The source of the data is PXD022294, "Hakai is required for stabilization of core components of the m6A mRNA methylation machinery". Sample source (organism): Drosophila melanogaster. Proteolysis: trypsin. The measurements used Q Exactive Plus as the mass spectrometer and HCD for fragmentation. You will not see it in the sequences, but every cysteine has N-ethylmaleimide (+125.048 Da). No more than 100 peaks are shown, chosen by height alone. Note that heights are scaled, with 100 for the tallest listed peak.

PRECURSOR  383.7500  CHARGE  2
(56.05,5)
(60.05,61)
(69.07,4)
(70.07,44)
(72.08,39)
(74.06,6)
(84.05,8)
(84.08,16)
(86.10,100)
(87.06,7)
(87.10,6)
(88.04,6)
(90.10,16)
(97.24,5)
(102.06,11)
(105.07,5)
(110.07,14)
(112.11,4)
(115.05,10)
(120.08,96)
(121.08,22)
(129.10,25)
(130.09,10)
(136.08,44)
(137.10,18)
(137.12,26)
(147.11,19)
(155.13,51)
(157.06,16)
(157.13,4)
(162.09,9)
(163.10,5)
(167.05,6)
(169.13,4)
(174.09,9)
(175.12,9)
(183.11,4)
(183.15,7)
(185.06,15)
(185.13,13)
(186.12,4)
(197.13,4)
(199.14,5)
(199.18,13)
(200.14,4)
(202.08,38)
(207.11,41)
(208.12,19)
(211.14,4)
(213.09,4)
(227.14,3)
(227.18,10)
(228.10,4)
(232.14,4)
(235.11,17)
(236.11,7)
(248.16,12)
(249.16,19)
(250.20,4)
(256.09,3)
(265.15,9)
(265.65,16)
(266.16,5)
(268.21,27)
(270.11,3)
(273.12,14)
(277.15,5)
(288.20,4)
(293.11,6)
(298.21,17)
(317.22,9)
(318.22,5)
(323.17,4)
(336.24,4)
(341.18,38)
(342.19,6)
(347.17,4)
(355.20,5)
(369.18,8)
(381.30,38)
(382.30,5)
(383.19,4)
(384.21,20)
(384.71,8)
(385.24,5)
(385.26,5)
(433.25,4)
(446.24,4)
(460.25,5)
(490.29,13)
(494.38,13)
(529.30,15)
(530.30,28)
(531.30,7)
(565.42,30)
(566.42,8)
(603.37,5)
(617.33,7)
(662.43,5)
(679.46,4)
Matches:
1) SNAILLK(+8) [almost certain]
Mods: a heavy SILAC label on K7
Chemical formula: C28[13C]6H63N7[15N]2O10
Explained intensity: 35%
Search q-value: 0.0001
Residues whose order the peaks leave open: none
Fragment ions: [(155.13, "y1 +K(+8)"), (268.21, "y2 +L"), (381.30, "y3 +L"), (494.38, "y4 +I"), (565.42, "y5 +A"), (679.46, "y6 +N"), (202.08, "b2 +SN"), (273.12, "b3 +A"), (137.12, "y1-18"), (250.20, "y2-18"), (662.43, "y6-17"), (185.06, "b2-17"), (256.09, "b3-17"), (369.18, "b4-17"), (60.05, "a1"), (174.09, "a2"), (298.21, "int. AIL"), (86.10, "imm(L/I)"), (87.06, "imm(N)"), (87.10, "imm(L/I) 13C"), (382.30, "y3 13C"), (566.42, "y5 13C")]